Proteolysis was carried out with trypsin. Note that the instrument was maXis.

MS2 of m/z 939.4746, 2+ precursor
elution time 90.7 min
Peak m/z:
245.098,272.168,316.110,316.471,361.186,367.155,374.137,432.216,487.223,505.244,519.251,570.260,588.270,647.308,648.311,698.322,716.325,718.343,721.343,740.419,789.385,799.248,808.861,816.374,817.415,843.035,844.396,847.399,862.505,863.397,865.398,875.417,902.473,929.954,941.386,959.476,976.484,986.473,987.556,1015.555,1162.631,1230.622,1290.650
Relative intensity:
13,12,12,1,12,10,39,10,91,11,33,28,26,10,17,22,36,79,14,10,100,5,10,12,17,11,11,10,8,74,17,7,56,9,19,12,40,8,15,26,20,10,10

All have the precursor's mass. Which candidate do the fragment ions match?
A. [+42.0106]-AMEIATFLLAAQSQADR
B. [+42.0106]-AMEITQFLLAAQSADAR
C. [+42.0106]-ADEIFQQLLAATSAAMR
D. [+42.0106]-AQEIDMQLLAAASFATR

B = [+42.0106]-AMEITQFLLAAQSADAR.

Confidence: 99%
Assignments: 245.098 = b2 | 361.186 = y3 | 374.137 = b3 | 432.216 = y4 | 487.223 = b4 | 519.251 = y5 | 570.260 = b5-H2O | 588.270 = b5 | 647.308 = y6 | 698.322 = b6-H2O | 716.325 = b6 | 718.343 = y7 | 789.385 = y8 | 817.415 = y15^2 | 863.397 = b7 | 902.473 = y9 | 976.484 = b8 | 1015.555 = y10 | 1162.631 = y11